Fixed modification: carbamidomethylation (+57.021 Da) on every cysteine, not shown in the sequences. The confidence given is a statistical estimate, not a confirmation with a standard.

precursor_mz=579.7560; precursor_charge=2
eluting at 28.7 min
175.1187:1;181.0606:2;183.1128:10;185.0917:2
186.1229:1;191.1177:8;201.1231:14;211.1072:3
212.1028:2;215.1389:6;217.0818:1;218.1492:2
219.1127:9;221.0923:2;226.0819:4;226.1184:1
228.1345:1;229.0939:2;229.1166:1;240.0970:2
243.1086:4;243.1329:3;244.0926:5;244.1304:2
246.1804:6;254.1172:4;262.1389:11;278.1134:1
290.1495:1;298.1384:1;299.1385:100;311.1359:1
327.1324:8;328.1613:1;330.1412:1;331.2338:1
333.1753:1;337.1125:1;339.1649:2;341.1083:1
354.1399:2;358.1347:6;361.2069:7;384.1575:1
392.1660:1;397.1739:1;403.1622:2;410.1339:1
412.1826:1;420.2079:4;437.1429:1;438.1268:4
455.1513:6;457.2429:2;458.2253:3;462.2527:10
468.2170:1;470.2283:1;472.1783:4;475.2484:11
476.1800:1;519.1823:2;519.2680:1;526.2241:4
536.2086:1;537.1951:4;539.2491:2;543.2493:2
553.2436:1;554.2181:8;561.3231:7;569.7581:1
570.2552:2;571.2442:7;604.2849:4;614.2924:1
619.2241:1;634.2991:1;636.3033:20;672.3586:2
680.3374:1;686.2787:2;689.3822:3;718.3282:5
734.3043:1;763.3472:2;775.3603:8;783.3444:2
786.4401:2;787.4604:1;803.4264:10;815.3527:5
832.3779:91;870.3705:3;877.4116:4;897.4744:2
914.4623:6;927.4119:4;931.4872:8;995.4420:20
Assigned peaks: 299.1385: a2, 832.3779: y8, 995.4420: y9, 262.1389: y2, 475.2484: y4, 327.1324: b2, 775.3603: y7, 571.2442: p-NH3²⁺, 361.2069: y3, 358.1347: internal NEN, 244.0926: internal NE, 718.3282: y6, 815.3527: y8-NH3, 604.2849: y5, 226.0819: internal NE-H2O, 458.2253: y4-NH3, 457.2429: y4-H2O, 229.0939: internal GGN, 244.1304: y2-H2O, 221.0923: internal YG, 278.1134: internal YGG, 384.1575: b3
Sequence: YYGGNENVDK
Probability correct: 99%
Alternatives: nothing close
Modified residues: none; Molecular formula: C50H71N13O19; Share of listed intensity explained: 55%; Cleavages seen: 8 of 9; Neutral mass: 1157.497 Da

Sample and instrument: Proteolytic enzyme: trypsin. Mass spectrometer used: Q Exactive.